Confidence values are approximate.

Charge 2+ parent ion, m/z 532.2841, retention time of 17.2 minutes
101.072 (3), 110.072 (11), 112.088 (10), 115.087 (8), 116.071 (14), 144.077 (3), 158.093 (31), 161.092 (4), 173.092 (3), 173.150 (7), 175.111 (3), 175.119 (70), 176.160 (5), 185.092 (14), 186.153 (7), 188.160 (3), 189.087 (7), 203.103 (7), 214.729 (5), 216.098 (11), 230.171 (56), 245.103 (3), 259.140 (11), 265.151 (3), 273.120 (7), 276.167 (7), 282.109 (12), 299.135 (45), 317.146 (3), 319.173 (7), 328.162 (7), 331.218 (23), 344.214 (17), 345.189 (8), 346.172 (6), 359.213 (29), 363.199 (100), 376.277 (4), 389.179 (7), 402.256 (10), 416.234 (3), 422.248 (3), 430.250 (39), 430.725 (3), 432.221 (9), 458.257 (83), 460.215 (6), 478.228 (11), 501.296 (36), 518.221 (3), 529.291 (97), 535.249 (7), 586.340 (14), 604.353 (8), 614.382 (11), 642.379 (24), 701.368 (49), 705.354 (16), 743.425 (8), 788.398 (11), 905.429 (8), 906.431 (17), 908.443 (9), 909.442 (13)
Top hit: [TMT6plex]-EAVGN[Deamidated]STR
Posterior probability: 0.99
Mods: a TMT 6/10/11-plex tag on the N-terminus and deamidation on N5
Chemical formula: C40[13C]4H75N12[15N]O17
Calculated mass: 1062.5508 Da
Share of listed intensity explained: 49%
Bonds covered: 7 of 7
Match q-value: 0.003
From protein: Serine/threonine-protein phosphatase 2A activator (Ptpa, P58389)
Protein positions: 141-148
Precursor neutral mass: 1062.554 Da
Residues whose order the peaks leave open: none
Marked peaks:
mz,ion
363.20,y3
175.12,y1
230.17,intact tag
701.37,b5
430.25,b2
158.09,y1-NH3
359.21,b1
331.22,a1
705.35,y7
586.34,b4
788.40,b6
478.23,y4
259.14,y2-NH3
402.26,a2
112.09,imm R-NH3
345.19,y3-H2O
276.17,y2
189.09,internal ST
535.25,y5
346.17,y3-NH3
460.22,y4-H2O
161.09,internal ST-CO
518.22,y5-NH3

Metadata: The sample was obtained from Mus musculus. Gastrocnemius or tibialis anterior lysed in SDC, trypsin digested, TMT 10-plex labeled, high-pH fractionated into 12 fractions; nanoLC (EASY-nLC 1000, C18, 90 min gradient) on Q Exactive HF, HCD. Sample conditions: material: skeletal muscle. The enzyme used for digestion was trypsin. Acquisition instrument: Q Exactive HF.